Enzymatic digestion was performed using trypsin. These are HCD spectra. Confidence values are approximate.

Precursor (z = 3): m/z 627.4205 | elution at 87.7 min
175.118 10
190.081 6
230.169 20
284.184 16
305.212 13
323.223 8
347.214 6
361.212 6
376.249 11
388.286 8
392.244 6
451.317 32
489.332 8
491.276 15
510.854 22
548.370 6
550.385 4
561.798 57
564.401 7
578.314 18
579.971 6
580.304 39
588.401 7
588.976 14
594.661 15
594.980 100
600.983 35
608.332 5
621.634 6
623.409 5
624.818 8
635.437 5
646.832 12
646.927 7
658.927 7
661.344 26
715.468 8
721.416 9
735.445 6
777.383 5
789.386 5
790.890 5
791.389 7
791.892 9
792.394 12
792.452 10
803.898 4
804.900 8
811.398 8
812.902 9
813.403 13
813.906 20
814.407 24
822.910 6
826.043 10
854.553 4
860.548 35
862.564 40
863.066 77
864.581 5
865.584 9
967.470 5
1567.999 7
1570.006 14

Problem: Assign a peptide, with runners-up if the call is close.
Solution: [TMTpro]-ALVK[TMTpro]PQAIK[TMTpro] (firm, 99%)

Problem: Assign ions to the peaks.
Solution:
whole tag 305.212
b1+ 376.249
y1+ 451.317
b2+ 489.332
b4++ 510.854
y2+ 564.401
b3+ 588.401
b6++ 623.409
y3+ 635.437
y6++ 646.927
b7++ 658.927
b8++ 715.468
y5+ 860.548

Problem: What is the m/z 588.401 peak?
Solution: The peak at m/z 588.401 belongs to b3+, i.e. the first 3 residues (ALV), charge 1+.

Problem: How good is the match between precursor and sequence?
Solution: The mass error is -2.3 ppm, as the calculated m/z is 627.4220.